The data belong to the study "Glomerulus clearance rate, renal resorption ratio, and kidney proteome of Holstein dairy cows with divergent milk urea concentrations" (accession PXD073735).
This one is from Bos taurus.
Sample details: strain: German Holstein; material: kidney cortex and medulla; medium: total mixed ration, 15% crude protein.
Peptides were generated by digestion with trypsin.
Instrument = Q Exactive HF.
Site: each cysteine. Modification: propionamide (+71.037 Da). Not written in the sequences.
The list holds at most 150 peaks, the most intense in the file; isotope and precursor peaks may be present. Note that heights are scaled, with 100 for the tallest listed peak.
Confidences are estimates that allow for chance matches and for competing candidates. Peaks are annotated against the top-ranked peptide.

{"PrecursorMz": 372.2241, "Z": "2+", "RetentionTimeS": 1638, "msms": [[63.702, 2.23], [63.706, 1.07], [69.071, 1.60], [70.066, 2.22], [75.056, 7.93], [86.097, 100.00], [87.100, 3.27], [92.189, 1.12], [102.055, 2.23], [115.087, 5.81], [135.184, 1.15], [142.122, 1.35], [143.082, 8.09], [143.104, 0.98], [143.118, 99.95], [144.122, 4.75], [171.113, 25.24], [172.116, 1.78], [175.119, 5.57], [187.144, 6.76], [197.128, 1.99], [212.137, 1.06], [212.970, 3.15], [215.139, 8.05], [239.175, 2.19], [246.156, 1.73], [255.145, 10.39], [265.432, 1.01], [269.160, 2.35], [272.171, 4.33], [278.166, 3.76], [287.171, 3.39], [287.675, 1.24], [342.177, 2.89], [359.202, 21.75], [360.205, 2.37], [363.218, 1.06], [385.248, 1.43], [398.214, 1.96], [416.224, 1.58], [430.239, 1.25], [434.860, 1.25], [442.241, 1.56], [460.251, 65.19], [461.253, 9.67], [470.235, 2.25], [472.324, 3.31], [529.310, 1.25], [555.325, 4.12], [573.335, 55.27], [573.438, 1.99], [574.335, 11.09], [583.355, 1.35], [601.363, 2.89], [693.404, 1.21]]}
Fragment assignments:
y1 +R 175.12
y2 +P 272.17
y3 +S 359.20
y4 +T 460.25
y5 +I 573.34
y5 2+ 287.17
b2 +GI 171.11
b4 +IT 385.25
y2-NH3 255.15
y3-NH3 342.18
y4-H2O 442.24
y5-H2O 555.33
y5-H2O 2+ 278.17
a2 143.12
parent-H2O 2+ 363.22
internal IT-CO 187.14
internal IT-H2O 197.13
internal IT 215.14
immonium P 70.07
immonium L/I 86.10
immonium L/I iso1 87.10
a2 iso1 144.12
b2 iso1 172.12
y5 2+ iso1 287.68
y3 iso1 360.21
y4 iso1 461.25
y5 iso1 574.34
Sequence: GIITSPR - 99%
Mods: none | Chemical formula: C32H58N10O10 | Precursor error: -0.1 ppm | Source protein: Cubilin (CUBN, F1MKV7) | Location: 2098-2104